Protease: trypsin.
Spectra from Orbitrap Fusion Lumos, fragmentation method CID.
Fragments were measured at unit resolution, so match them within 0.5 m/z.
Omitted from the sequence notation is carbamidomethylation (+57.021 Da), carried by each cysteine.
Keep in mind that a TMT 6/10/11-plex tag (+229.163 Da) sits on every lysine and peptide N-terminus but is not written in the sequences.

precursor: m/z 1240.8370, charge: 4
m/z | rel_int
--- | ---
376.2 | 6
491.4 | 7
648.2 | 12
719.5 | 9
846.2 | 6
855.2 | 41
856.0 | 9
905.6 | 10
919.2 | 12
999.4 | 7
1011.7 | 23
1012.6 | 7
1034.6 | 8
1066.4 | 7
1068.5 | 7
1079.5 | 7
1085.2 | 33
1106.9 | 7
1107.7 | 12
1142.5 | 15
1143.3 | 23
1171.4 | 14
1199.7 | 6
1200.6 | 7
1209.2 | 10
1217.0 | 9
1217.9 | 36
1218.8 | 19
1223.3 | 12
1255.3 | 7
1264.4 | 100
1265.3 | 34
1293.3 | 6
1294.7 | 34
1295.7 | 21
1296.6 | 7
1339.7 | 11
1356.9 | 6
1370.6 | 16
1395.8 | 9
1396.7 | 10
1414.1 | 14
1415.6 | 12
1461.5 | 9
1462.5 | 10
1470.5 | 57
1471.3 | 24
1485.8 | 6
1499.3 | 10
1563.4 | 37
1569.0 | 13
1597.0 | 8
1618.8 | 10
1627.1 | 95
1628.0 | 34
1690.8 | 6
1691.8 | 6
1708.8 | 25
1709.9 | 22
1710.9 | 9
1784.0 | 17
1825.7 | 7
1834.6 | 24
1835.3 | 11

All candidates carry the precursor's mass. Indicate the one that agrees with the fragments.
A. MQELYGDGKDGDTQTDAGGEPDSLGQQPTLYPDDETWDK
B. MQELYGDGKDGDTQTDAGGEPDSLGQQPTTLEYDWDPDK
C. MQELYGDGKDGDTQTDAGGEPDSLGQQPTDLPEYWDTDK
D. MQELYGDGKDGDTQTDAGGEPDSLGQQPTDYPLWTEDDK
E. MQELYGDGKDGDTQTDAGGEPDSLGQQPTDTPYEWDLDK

Chosen: E (MQELYGDGKDGDTQTDAGGEPDSLGQQPTDTPYEWDLDK). The b and y ions that match come to 19 for A, 20 for B, 20 for C, 20 for D and 25 for E.

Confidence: very high
Peak identities: 376.2 = y1, 491.4 = y2, 648.2 = y8++, 719.5 = y4, 855.2 = y12++, 905.6 = y5, 919.2 = y13++, 999.4 = b14++, 1011.7 = y15++, 1034.6 = y6, 1066.4 = b7, 1142.5 = b17++, 1171.4 = b18++, 1199.7 = b19++, 1217.9 = y19++, 1255.3 = b20-H2O++, 1264.4 = b20++, 1294.7 = y8, 1295.7 = y8 M+1, 1395.8 = y9, 1414.1 = b23++, 1461.5 = b24-H2O++, 1470.5 = b24++, 1597.0 = y27++, 1627.1 = b27++, 1690.8 = y12-H2O, 1708.8 = y12, 1709.9 = y12 M+1